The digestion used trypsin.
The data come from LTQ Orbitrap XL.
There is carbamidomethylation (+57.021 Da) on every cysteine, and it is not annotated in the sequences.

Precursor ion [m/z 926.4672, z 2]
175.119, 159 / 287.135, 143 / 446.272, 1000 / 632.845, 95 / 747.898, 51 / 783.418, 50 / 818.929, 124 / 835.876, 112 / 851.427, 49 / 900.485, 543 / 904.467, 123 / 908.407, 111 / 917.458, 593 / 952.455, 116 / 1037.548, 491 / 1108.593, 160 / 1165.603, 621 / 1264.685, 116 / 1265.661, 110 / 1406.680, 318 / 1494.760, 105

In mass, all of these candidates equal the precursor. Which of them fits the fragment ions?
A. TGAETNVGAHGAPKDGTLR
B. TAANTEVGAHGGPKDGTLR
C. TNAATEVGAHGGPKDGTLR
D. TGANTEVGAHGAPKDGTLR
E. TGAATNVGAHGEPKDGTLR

C
The number of matched b and y ions is 3 for A, 12 for B, 15 for C, 3 for D and 3 for E.

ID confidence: very strong
Fragment matches: 175.119: y1, 287.135: b3, 446.272: y4, 632.845: y13^2+, 747.898: y15^2+, 783.418: y16^2+, 818.929: y17^2+, 900.485: y9, 917.458: precursor-H2O^2+, 952.455: b10, 1037.548: y10, 1108.593: y11, 1165.603: y12, 1264.685: y13, 1406.680: b15, 1494.760: y15